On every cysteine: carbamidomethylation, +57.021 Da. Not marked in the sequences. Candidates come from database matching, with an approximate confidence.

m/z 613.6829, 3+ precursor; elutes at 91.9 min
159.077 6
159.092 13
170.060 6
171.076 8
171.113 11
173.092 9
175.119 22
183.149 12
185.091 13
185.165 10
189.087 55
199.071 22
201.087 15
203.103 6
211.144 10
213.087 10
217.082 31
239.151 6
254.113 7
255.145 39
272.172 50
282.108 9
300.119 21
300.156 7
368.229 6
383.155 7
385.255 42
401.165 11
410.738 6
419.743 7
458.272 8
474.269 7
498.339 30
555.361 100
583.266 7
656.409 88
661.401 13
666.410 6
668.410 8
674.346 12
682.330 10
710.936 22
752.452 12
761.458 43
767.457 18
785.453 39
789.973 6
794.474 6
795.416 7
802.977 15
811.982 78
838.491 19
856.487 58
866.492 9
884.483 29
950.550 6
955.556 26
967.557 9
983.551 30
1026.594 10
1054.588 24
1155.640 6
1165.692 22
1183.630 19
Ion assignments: 175.12 (y1 +R), 272.17 (y2 +P), 385.26 (y3 +L), 498.34 (y4 +L), 555.36 (y5 +G), 656.41 (y6 +T), 785.45 (y7 +E), 856.49 (y8 +A), 955.56 (y9 +V), 1165.69 (y11 +PI), 661.40 (y12 2+ +R), 710.94 (y13 2+ +V), 761.46 (y14 2+ +T), 811.98 (y15 2+ +T), 217.08 (b2 +DT), 674.35 (b6), 884.48 (b8 +PI), 983.55 (b9 +V), 1054.59 (b10 +A), 1183.63 (b11 +E), 255.15 (y2-NH3), 368.23 (y3-NH3), 419.74 (y8-H2O 2+), 752.45 (y14-H2O 2+), 802.98 (y15-H2O 2+), 199.07 (b2-H2O), 300.12 (b3-H2O), 401.17 (b4-H2O), 189.09 (a2), 1026.59 (a10), 1155.64 (a11), 159.08 (int. TG), 171.11 (int. VA), 173.09 (int. AE-CO), 183.15 (int. PI-CO), 185.09 (int. TT-H2O), 201.09 (int. AE), 203.10 (int. TT), 211.14 (int. PI), 300.16 (int. VAE), 458.27 (int. TTVR)
Top hit: DTTTVRPIVAETGLLPR, secure
Monoisotopic mass: 1838.0262 Da
Mass error: +0.4 ppm
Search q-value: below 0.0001
Taxon: Ruegeria pomeroyi
Observed mass: 1838.027 Da

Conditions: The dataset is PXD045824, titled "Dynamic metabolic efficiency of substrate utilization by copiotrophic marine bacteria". Species in the dataset: Alteromonas macleodii and Ruegeria pomeroyi DSS-3. Sample conditions: strain: DSS-3; material: cells; medium: glucose + acetate. Protease for the digest: trypsin. The mass spectrometer used for acquisition was Orbitrap Fusion.